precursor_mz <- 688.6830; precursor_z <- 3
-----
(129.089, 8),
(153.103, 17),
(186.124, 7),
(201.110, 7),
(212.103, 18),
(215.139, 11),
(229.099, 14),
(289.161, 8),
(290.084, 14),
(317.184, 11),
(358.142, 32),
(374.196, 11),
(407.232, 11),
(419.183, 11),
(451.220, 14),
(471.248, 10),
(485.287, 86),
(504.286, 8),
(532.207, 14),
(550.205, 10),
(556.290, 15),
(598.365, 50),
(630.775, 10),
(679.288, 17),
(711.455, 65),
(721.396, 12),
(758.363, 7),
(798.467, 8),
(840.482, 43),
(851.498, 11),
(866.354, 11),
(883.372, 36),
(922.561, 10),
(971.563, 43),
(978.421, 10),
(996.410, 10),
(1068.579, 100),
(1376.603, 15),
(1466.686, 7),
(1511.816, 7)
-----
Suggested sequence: ELC[Carbamidomethyl]EFFGIPMEILPNVR
Reliability: 99%
Modifications: carbamidomethylation on C3
Theoretical neutral mass: 2063.0220 Da
Precursor error: +2.5 ppm
Bond coverage: 8 of 16
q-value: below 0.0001
Protein match: Glycerol kinase (Gk, Q64516)
Location: 218-234
Taxon: Mus musculus
Neutral mass: 2063.027 Da
Residues whose order the peaks leave open: E1-E4, F6-G7, P9-M10, P14-R17
Explained peaks:
1068.579 → y9
485.287 → y4
711.455 → y6
598.365 → y5
840.482 → y7
883.372 → b7
358.142 → int. PME
212.103 → int. PN
679.288 → b5
290.084 → int. C[Carbamidomethyl]E
532.207 → b4
215.139 → a2
978.421 → b8-H2O
1466.686 → b12

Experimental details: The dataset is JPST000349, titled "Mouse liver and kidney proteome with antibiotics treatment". Taxonomy: Mus musculus. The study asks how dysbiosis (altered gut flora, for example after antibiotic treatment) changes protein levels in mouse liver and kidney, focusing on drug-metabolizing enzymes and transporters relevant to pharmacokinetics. Liver and kidney membrane fractions (crude and plasma membrane), digested and analysed on a TripleTOF 5600 in information-dependent acquisition mode. enzyme=trypsin. Acquisition instrument: TripleTOF 5600.